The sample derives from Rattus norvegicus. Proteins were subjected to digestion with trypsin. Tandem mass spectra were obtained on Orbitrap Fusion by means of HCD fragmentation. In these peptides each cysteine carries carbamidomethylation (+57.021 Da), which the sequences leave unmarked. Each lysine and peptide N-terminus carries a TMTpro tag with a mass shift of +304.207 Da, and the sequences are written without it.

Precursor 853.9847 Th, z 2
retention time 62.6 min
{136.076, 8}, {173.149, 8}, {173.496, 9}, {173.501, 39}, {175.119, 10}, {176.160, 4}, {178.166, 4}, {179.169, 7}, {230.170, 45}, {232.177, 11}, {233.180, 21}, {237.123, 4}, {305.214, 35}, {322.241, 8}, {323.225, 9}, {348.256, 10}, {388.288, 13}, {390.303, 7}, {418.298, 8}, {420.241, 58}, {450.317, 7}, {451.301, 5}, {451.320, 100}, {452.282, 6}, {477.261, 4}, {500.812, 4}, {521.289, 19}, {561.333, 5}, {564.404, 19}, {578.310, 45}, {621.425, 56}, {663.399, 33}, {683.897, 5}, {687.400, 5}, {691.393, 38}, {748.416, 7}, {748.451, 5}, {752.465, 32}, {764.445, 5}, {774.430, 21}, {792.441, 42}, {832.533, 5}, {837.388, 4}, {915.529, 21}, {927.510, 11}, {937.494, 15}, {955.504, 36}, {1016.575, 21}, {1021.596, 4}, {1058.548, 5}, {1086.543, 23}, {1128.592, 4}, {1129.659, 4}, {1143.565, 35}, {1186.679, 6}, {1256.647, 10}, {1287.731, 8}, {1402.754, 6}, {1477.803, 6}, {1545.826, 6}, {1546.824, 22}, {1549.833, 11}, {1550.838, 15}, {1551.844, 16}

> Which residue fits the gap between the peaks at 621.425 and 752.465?
For a gap of 131.040, the match is methionine (M), with residue mass 131.040.

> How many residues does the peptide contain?
10 residues.

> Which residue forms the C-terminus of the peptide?
K = lysine.

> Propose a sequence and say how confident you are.
1. DTGITYMGIK	very strong

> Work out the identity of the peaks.
mz,ion
136.08,Imm-Y
305.21,whole tag
420.24,b1
451.32,y1
521.29,b2
564.40,y2
578.31,b3
621.43,y3
663.40,a4
691.39,b4
752.47,y4
764.45,a5
774.43,b5-18
792.44,b5
915.53,y5
927.51,a6
937.49,b6-18
955.50,b6
1016.58,y6
1058.55,a7
1086.54,b7
1129.66,y7
1143.57,b8
1186.68,y8
1256.65,b9
1287.73,y9

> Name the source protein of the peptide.
Dual specificity protein phosphatase (Dusp3, A0ABK0LDS2), residues 106 to 115.

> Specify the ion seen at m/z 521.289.
The m/z 521.289 peak is b2, meaning the first 2 residues (DT), charge 1+.

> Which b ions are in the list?
b1, b2, b3, b4, b5, b6, b7, b8 and b9.